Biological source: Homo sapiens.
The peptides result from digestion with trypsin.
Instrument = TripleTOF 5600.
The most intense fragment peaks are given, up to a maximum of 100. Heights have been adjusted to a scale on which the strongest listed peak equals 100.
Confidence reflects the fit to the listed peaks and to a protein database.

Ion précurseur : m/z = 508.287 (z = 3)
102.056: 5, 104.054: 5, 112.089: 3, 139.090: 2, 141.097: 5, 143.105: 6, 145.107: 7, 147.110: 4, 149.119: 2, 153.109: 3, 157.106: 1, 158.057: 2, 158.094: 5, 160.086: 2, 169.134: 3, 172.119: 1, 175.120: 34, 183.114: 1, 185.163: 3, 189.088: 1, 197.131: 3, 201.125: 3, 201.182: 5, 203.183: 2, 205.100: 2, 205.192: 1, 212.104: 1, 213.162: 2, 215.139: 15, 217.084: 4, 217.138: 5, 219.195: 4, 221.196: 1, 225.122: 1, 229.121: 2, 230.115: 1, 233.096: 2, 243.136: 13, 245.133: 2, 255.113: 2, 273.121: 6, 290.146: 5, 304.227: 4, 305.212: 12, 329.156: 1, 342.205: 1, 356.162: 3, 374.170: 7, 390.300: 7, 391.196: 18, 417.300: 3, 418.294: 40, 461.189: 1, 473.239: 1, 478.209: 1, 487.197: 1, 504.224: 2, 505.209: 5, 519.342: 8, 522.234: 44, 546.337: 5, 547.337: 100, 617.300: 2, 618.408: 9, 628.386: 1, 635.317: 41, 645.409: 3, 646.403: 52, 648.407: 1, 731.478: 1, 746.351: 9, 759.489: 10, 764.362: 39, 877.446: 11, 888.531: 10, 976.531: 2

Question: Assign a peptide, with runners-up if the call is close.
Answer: (itraq8)-IEVIEIMTDR
Certainty: 99%

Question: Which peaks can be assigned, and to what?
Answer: [(102.056, "immonium E"), (104.054, "immonium M"), (158.094, "y1-NH3"), (175.120, "y1"), (185.163, "internal VI-CO"), (205.100, "internal MT-CO"), (213.162, "internal VI"), (215.139, "internal IE-CO"), (217.138, "internal IM-CO"), (225.122, "internal IE-H2O"), (233.096, "internal MT"), (243.136, "internal IE"), (245.133, "internal IM"), (273.121, "y2-NH3"), (290.146, "y2"), (305.212, "intact tag"), (342.205, "internal EVI"), (374.170, "y3-NH3"), (390.300, "a1"), (391.196, "y3"), (418.294, "b1"), (504.224, "y4-H2O"), (505.209, "y4-NH3"), (519.342, "a2"), (522.234, "y4"), (547.337, "b2"), (617.300, "y5-H2O"), (618.408, "a3"), (628.386, "b3-H2O"), (635.317, "y5"), (646.403, "b3"), (746.351, "y6-H2O"), (759.489, "b4"), (764.362, "y6"), (877.446, "y7"), (888.531, "b5"), (976.531, "y8")]

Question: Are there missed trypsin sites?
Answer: None.

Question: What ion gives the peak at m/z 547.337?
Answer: Peak at m/z 547.337, assigned b2: the first 2 residues (IE), charge 1+.

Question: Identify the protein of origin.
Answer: Heterogeneous nuclear ribonucleoprotein A1 (HNRNPA1, P09651), residues 131 to 140; number of other genes with the same peptide: 2.

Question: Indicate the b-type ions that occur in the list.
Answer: b1, b2, b3, b4 and b5.